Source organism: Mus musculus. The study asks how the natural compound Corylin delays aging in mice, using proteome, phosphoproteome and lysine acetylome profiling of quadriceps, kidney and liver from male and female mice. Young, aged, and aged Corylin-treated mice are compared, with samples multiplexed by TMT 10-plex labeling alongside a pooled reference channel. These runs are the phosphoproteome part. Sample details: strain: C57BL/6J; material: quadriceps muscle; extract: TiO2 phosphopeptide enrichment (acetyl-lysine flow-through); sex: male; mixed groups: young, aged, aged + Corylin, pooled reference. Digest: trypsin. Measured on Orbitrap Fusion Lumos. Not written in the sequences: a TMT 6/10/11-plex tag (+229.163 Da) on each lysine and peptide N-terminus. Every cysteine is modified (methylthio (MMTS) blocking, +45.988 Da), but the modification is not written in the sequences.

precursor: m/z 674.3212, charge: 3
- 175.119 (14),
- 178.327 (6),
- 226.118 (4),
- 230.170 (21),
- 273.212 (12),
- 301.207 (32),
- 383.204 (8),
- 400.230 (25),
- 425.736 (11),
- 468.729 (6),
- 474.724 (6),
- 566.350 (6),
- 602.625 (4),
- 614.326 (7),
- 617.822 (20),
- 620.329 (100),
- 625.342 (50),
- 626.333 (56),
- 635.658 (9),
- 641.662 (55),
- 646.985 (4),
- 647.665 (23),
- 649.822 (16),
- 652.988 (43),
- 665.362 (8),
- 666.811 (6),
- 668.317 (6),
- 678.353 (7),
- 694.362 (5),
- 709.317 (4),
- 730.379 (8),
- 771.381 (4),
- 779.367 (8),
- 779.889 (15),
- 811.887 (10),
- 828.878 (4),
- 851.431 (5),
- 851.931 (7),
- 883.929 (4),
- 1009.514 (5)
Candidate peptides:
* APPASSM(ox)ADRS(ph)PQPQR, 0.90
Mods: oxidation on M7 and phosphorylation on S11
Formula: C77[13C]4H135N25[15N]O30PS
Monoisotopic mass: 2019.9400 Da
Explained intensity: 51%
From protein: Synaptopodin (Synpo, Q8CC35)
Position in protein: 502-517
Organism: Mus musculus
Cleavage: one end was not made by the enzyme
Peaks accounted for:
- 175.119 (14) = y1,
- 178.327 (6) = none,
- 226.118 (4) = none,
- 230.170 (21) = cleaved tag,
- 273.212 (12) = a1,
- 301.207 (32) = b1,
- 383.204 (8) = y3-17,
- 400.230 (25) = y3,
- 425.736 (11) = y7-98(2+),
- 468.729 (6) = none,
- 474.724 (6) = y7(2+),
- 566.350 (6) = b4,
- 602.625 (4) = none,
- 614.326 (7) = none,
- 617.822 (20) = none,
- 620.329 (100) = none,
- 625.342 (50) = y5,
- 626.333 (56) = none,
- 635.658 (9) = none,
- 641.662 (55) = prec-98(3+),
- 646.985 (4) = none,
- 647.665 (23) = none,
- 649.822 (16) = b11-98(2+),
- 652.988 (43) = prec-64(3+),
- 665.362 (8) = none,
- 666.811 (6) = none,
- 668.317 (6) = prec-18(3+),
- 678.353 (7) = none,
- 694.362 (5) = y6-98,
- 709.317 (4) = none,
- 730.379 (8) = none,
- 771.381 (4) = none,
- 779.367 (8) = none,
- 779.889 (15) = none,
- 811.887 (10) = y15-98(2+),
- 828.878 (4) = none,
- 851.431 (5) = none,
- 851.931 (7) = none,
- 883.929 (4) = none,
- 1009.514 (5) = b9-64